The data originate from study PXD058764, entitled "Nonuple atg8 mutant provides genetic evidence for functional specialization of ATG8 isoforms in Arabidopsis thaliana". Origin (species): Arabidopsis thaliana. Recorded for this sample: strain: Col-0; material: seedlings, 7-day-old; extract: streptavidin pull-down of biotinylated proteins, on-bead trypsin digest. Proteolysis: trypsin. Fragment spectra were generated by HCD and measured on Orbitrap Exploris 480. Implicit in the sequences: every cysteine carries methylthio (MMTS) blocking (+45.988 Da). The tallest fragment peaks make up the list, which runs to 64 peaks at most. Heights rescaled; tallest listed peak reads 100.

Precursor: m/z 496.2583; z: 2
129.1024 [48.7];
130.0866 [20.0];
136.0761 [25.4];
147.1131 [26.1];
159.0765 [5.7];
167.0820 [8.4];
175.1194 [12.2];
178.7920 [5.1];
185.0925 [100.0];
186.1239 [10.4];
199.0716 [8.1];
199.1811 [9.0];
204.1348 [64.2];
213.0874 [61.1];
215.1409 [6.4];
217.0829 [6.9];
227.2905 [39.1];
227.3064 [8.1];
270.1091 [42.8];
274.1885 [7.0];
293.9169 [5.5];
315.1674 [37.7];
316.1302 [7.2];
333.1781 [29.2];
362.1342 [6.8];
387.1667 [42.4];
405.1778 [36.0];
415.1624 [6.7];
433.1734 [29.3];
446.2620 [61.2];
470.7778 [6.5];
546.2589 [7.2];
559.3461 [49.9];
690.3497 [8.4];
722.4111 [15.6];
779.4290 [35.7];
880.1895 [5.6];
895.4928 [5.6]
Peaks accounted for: y1 (147.11), y2 (204.13), y3 (333.18), y4 (446.26), y5 (559.35), y6 (722.41), y7 (779.43), b2 (213.09), b3 (270.11), b4 (433.17), b5 (546.26), y1-18 (129.10), y1-17 (130.09), y2-18 (186.12), y3-18 (315.17), b4-18 (415.16), a2 (185.09), a4 (405.18), immonium Y (136.08)
Best candidate: [+26.0157]-ADGYILEGK (90%)
Monoisotopic mass: 990.5022 Da | Matched intensity: 78% | Bond coverage: 7 of 8 | Neutral mass: 990.502 Da | Stretches of unproven order: A1-D2